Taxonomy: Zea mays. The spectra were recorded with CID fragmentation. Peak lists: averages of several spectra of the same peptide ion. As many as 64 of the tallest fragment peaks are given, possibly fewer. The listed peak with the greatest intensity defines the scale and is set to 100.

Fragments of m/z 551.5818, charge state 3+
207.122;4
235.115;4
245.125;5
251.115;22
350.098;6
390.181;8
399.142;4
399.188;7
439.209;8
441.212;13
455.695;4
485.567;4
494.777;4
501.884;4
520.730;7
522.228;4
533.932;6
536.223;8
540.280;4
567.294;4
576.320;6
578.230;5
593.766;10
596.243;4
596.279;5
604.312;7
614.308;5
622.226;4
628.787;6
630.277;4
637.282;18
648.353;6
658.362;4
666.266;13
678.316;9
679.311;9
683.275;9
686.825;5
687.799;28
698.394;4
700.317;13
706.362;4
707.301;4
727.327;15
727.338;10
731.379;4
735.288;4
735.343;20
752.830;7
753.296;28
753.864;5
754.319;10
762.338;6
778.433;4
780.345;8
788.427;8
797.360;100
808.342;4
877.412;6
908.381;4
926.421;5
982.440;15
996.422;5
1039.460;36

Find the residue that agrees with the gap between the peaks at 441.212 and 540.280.
Gap of 99.068 observed, consistent with residue mass 99.068 for valine (V).

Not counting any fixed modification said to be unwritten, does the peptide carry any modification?
Yes. Modification entry: carbamidomethylation on C10.

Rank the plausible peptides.
- MFTSFGGQPC(cam)VHER: confident

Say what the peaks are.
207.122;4 [?]
235.115;4 [?]
245.125;5 [?]
251.115;22 [a2]
350.098;6 [?]
390.181;8 [y6-H2O++]
399.142;4 [?]
399.188;7 [y6++]
439.209;8 [?]
441.212;13 [y3]
455.695;4 [?]
485.567;4 [?]
494.777;4 [?]
501.884;4 [?]
520.730;7 [?]
522.228;4 [?]
533.932;6 [?]
536.223;8 [?]
540.280;4 [y4]
567.294;4 [?]
576.320;6 [?]
578.230;5 [?]
593.766;10 [y10++]
596.243;4 [b5-H2O]
596.279;5 [?]
604.312;7 [?]
614.308;5 [?]
622.226;4 [?]
628.787;6 [?]
630.277;4 [?]
637.282;18 [y11++]
648.353;6 [?]
658.362;4 [?]
666.266;13 [?]
678.316;9 [?]
679.311;9 [?]
683.275;9 [?]
686.825;5 [?]
687.799;28 [y12++]
698.394;4 [?]
700.317;13 [y5]
706.362;4 [?]
707.301;4 [?]
727.327;15 [?]
727.338;10 [?]
731.379;4 [?]
735.288;4 [?]
735.343;20 [?]
752.830;7 [y13-NH3++]
753.296;28 [?]
753.864;5 [?]
754.319;10 [?]
762.338;6 [?]
778.433;4 [?]
780.345;8 [?]
788.427;8 [?]
797.360;100 [y6]
808.342;4 [?]
877.412;6 [?]
908.381;4 [?]
926.421;5 [?]
982.440;15 [y8]
996.422;5 [?]
1039.460;36 [y9]